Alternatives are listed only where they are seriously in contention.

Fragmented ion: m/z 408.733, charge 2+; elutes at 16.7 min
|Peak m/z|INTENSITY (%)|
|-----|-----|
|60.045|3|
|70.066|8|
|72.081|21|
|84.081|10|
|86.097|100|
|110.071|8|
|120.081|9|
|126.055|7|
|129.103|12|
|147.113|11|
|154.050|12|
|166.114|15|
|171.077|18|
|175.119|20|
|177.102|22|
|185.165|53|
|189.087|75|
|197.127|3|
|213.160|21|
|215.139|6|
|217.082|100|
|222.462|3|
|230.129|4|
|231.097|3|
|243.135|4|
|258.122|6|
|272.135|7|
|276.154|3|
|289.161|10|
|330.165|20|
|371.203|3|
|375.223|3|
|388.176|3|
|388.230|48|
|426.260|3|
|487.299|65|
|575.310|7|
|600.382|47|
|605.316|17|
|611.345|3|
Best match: SEIVVNR
Est. probability: 0.99
Other candidates: none found
Modifications: none
Calculated monoisotopic mass: 815.4501 Da
Bond coverage: 5 of 6
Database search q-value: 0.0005
Source protein: Uncharacterized protein (PSYICH_LOCUS3231, A0A9P0CLP0)
Residues: 44-50
Organism: Psylliodes chrysocephalus
Precursor neutral mass: 815.451 Da
Identified fragments: 60.045 a1+; 72.081 immonium V; 86.097 immonium L/I; 175.119 y1+; 185.165 internal-IV-CO; 189.087 a2+; 213.160 internal-IV; 215.139 internal-EI-CO; 217.082 b2+; 243.135 internal-EI; 272.135 y2-NH3+; 289.161 y2+; 330.165 b3+; 371.203 y3-NH3+; 388.230 y3+; 487.299 y4+; 600.382 y5+

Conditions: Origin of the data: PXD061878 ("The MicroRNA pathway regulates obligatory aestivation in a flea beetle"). Taxonomy: Psylliodes chrysocephalus. The sample: material: whole body, adult females (pool of 4). Enzyme used for proteolysis: trypsin. Instrument: Q Exactive (fragmentation by HCD).